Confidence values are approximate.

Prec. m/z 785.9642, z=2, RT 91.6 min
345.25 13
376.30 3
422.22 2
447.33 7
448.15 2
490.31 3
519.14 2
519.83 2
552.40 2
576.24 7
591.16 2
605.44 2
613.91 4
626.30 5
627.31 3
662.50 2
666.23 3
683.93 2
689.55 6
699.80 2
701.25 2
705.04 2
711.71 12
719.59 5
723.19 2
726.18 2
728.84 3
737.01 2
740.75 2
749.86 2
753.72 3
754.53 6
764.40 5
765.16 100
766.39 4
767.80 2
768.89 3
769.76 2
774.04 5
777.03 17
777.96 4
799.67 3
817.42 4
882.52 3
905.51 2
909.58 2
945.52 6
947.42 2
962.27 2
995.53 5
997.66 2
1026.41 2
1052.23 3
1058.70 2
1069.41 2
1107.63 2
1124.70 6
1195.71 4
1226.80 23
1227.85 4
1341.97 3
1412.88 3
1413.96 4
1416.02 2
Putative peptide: [TMT6plex]-DPALQQLEAK[TMT6plex] (0.99)
PTMs: a TMT 6/10/11-plex tag on the N-terminus and a TMT 6/10/11-plex tag on K10; Elemental formula: C64[13C]8H121N15[15N]2O21; Calculated monoisotopic mass: 1569.9132 Da; Mass error: +0.4 ppm; Intensity explained: 37%; Bond coverage: 7 of 9; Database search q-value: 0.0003; Protein: Intraflagellar Transport Protein 72/74 (PAPYR_8455, A0ABQ8UAK9); Taxon: Paratrimastix pyriformis; Stretches of unproven order: P2-L4
Fragment ions:
  345.25 b(1)
  376.30 y(1)
  447.33 y(2)
  448.15 y(2) iso1
  576.24 y(3)
  613.91 y(9)++
  626.30 b(4)
  627.31 b(4) iso1
  689.55 y(4)
  754.53 b(5)
  777.03 parent-H2O++
  817.42 y(5)
  882.52 b(6)
  945.52 y(6)
  995.53 b(7)
  1124.70 b(8)
  1195.71 b(9)
  1226.80 y(9)
  1227.85 y(9) iso1

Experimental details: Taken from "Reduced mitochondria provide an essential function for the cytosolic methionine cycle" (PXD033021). The sample originates from Paratrimastix pyriformis. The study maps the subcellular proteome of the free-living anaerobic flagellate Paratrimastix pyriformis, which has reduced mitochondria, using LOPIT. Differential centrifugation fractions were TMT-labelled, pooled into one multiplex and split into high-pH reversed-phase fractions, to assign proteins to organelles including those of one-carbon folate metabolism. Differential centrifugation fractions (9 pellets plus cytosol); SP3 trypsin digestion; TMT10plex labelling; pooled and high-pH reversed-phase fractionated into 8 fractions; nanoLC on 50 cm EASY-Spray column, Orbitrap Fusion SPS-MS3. The sample: material: cells; tmt channels: differential centrifugation subcellular fractions (LOPIT). For digestion, trypsin was used. Instrument: Orbitrap Fusion, CID. Low-resolution MS/MS; allow 0.5 m/z on fragment masses.